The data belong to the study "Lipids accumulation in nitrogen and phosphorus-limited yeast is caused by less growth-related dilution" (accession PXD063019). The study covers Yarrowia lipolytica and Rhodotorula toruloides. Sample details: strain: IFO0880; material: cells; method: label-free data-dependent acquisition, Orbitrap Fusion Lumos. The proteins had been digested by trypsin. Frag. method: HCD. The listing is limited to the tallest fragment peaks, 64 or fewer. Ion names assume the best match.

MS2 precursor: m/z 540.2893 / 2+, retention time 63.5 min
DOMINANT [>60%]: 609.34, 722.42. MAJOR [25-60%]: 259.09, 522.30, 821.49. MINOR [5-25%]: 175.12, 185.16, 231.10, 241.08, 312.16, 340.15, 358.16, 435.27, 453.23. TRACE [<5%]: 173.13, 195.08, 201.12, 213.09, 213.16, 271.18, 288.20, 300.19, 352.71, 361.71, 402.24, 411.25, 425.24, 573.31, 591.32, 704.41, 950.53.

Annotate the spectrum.
173.13: internal-LS-CO; 175.12: y1; 185.16: internal-VL-CO; 201.12: internal-LS; 213.16: internal-VL; 231.10: a2; 241.08: b2-H2O; 259.09: b2; 271.18: y2-NH3; 288.20: y2; 300.19: internal-VLS; 340.15: b3-H2O; 352.71: y6-H2O(2+); 358.16: b3; 361.71: y6(2+); 402.24: y7-H2O(2+); 411.25: y7(2+); 435.27: y3; 453.23: b4-H2O; 522.30: y4; 591.32: y5-H2O; 609.34: y5; 704.41: y6-H2O; 722.42: y6; 821.49: y7; 950.53: y8

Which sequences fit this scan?
#1 EEVLSSFIR	0.99

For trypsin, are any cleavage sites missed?
It has none.